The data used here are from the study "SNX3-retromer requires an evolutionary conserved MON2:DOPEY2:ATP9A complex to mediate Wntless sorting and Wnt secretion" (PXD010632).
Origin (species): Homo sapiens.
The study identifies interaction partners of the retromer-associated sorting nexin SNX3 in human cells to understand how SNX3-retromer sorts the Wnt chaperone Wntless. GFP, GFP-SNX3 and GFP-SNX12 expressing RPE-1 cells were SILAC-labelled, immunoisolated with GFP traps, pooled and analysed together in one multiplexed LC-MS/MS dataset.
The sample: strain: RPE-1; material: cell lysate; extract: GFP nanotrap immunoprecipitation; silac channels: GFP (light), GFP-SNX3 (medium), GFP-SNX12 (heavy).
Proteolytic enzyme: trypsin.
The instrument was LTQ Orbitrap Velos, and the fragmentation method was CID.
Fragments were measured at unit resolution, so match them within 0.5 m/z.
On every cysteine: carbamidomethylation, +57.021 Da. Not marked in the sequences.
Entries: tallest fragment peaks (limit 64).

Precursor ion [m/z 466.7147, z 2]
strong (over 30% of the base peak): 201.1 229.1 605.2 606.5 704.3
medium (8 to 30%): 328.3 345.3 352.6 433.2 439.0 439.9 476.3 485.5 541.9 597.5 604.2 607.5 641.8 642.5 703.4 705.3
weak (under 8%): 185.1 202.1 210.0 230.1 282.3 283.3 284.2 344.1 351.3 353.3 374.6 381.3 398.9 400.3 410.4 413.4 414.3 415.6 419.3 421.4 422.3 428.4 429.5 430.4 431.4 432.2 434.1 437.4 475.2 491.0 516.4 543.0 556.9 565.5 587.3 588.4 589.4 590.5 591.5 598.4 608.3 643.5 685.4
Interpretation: DLVEMCR(+10), 99%
Modified residues: a heavy SILAC label on R7
Chemical formula: C30[13C]6H63N7[15N]4O13S2
Matched peaks: 605.2 = y4, 704.3 = y5, 229.1 = b2, 201.1 = a2, 476.3 = y3, 328.3 = b3, 352.6 = y5^2, 705.3 = y5 isotope, 345.3 = y2, 185.1 = y1, 588.4 = b5, 587.3 = y4-18